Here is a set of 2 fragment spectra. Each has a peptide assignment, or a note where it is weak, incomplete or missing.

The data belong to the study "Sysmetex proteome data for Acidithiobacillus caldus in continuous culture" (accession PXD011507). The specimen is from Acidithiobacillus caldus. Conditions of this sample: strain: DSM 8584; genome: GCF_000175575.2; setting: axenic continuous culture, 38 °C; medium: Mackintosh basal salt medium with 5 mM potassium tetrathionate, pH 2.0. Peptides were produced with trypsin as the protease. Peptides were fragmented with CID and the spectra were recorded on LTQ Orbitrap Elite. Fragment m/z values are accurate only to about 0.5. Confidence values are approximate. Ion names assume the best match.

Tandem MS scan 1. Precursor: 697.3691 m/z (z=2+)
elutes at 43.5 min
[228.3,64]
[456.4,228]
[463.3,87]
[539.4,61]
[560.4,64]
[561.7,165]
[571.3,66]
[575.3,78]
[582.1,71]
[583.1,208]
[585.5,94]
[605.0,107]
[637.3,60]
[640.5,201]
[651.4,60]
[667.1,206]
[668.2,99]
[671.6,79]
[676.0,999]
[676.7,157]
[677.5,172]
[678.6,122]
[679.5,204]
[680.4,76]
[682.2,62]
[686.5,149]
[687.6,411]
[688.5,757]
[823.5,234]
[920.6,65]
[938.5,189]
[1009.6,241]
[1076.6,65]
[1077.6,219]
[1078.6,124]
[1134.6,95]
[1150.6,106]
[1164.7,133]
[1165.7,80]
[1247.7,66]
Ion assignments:
| m/z | ion |
|---|---|
| 456.4 | y4 |
| 560.4 | y9-H2O²⁺ |
| 571.3 | b5 |
| 585.5 | y5 |
| 605.0 | y10²⁺ |
| 640.5 | y11²⁺ |
| 686.5 | y6 |
| 688.5 | parent-H2O²⁺ |
| 823.5 | y7 |
| 920.6 | b8-H2O |
| 938.5 | b8 |
| 1009.6 | y8 |
| 1134.6 | b10 |
| 1247.7 | b11 |
Putative peptide: [+43.0058]-AAAQWHTEPVIK
Certainty: 0.80
Measured neutral mass: 1392.724 Da

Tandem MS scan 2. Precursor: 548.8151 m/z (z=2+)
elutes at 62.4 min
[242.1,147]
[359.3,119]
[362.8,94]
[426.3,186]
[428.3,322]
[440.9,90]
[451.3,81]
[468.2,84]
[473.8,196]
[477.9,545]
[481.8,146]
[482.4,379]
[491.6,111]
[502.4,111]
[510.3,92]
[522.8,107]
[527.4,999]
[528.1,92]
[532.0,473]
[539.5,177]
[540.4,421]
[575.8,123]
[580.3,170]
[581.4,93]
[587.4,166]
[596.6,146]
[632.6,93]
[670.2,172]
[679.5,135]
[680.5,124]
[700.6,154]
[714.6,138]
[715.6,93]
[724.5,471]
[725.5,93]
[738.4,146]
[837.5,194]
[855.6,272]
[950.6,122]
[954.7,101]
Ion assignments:
| m/z | ion |
|---|---|
| 242.1 | b2 |
| 359.3 | y3 |
| 362.8 | y6²⁺ |
| 428.3 | y7²⁺ |
| 477.9 | y8²⁺ |
| 510.3 | b4 |
| 587.4 | y5 |
| 724.5 | y6 |
| 725.5 | y6 13C |
| 738.4 | b6 |
| 837.5 | b7 |
| 855.6 | y7 |
| 950.6 | b8 |
| 954.7 | y8 |
Putative peptide: [+43.0058]-VVMHLDVLK
Certainty: 0.75
Measured neutral mass: 1095.616 Da